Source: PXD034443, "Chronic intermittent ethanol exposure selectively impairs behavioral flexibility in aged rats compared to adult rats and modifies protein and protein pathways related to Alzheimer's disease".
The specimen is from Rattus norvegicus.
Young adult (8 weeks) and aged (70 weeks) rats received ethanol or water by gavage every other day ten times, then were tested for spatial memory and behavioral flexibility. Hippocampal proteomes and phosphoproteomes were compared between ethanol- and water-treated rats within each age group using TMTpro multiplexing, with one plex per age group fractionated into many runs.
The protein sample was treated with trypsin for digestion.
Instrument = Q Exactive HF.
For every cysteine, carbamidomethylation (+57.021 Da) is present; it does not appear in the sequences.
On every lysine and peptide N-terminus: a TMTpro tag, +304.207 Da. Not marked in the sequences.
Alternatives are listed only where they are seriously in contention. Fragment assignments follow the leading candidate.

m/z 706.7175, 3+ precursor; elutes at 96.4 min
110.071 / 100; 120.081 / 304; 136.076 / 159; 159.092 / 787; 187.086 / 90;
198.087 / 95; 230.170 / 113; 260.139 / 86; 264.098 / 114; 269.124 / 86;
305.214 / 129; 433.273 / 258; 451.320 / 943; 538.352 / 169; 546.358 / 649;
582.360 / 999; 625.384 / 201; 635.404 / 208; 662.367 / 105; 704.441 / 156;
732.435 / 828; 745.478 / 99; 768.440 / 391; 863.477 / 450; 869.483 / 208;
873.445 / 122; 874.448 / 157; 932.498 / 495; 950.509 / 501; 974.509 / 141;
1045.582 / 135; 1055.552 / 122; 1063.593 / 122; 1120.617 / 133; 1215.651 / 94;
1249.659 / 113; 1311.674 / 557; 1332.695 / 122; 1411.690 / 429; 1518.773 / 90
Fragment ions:
- 451.320: y1 +K
- 582.360: y2 +M
- 768.440: y3 +W
- 869.483: y4 +T
- 1055.552: y6 +GE
- 433.273: b1 +Q
- 546.358: b2 +L
- 732.435: b3 +W
- 863.477: b4 +M
- 950.509: b5 +S
- 1063.593: b6 +L
- 1120.617: b7 +G
- 1249.659: b8 +E
- 932.498: b5-18
- 1045.582: b6-18
- 1332.695: b9-18
- 1518.773: b10-18
- 704.441: a3
- 159.092: imm W
- 305.214: whole tag
Possible sequences:
* QLWMSLGETWMK (firm, 99%)
Formula: C85[13C]14H154N18[15N]4O24S2; Precursor error: +0.4 ppm; Explained intensity: 69%; Cleavages seen: 11 of 11; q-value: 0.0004; Stretches of unproven order: none